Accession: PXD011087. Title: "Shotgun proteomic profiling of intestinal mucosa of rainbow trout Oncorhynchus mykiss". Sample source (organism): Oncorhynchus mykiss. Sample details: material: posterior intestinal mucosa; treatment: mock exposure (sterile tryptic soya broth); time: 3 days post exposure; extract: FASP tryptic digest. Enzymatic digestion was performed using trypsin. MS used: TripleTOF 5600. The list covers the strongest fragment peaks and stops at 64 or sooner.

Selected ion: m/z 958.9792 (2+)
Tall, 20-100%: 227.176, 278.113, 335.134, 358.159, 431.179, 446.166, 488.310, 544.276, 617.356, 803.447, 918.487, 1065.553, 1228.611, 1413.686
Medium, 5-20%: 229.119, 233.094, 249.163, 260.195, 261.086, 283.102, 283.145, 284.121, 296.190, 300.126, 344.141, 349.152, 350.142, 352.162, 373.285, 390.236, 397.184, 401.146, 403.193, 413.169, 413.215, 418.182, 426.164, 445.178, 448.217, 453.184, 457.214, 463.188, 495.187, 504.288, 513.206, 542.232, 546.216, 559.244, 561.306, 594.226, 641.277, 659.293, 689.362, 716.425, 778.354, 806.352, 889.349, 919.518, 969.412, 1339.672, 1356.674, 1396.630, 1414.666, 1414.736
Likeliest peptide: LLYNGQYFDSVEDLLK (0.45) / LLYNGQYFDSVEDLIK (0.45)
These differ only by I and L, which have the same mass.
Measured neutral mass: 1915.944 Da
Peak labels for the first candidate: 260.195 (y2), 373.285 (y3), 488.310 (y4), 617.356 (y5), 716.425 (y6), 803.447 (y7), 918.487 (y8), 1065.553 (y9), 1228.611 (y10), 1356.674 (y11), 1413.686 (y12), 227.176 (b2), 390.236 (b3), 504.288 (b4), 561.306 (b5), 689.362 (b6), 544.276 (b5-NH3), 229.119 (int. VE), 278.113 (int. YN), 335.134 (int. YNG), 349.152 (int. GQY), 358.159 (int. EDL), 431.179 (int. DSVE)